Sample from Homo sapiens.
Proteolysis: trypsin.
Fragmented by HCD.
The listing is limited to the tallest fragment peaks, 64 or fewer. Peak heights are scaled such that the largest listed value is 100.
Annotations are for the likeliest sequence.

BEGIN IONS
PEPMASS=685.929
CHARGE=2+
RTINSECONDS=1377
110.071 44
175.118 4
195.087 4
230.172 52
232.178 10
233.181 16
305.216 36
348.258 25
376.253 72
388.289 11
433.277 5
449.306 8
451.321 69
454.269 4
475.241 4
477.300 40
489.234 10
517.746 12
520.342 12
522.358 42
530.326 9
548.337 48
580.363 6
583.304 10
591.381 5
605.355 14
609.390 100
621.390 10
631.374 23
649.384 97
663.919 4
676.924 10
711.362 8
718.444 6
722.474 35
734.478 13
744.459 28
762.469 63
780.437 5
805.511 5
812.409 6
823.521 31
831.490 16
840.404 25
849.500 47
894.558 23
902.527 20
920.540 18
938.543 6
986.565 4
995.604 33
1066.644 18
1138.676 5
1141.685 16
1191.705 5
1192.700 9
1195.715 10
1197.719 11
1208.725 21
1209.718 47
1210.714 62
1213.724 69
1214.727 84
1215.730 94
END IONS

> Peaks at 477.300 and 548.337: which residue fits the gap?
Gap: 71.037 | Match: alanine (A) | Residue mass: 71.037

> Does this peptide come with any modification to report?
Yes, it carries a TMTpro tag on the N-terminus and a TMTpro tag on K8.

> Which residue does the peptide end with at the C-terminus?
K = lysine.

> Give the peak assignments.
ion	m/z
y1	451.321
y2	522.358
y3	609.390
y4	722.474
y5	823.521
y6	894.558
y7	995.604
b1	376.253
b2	477.300
b3	548.337
b4	649.384
b5	762.469
b6	849.500
b7	920.540
y3-H2O	591.381
y5-H2O	805.511
b3-H2O	530.326
b4-H2O	631.374
b5-H2O	744.459
b6-H2O	831.490
b7-H2O	902.527
a1	348.258
a2	449.306
a3	520.342
a4	621.390
a5	734.478
precursor-H2O^2+	676.924
intact tag	305.216

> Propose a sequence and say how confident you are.
* (+304.21)-ATATISAK(+304.21) - 99%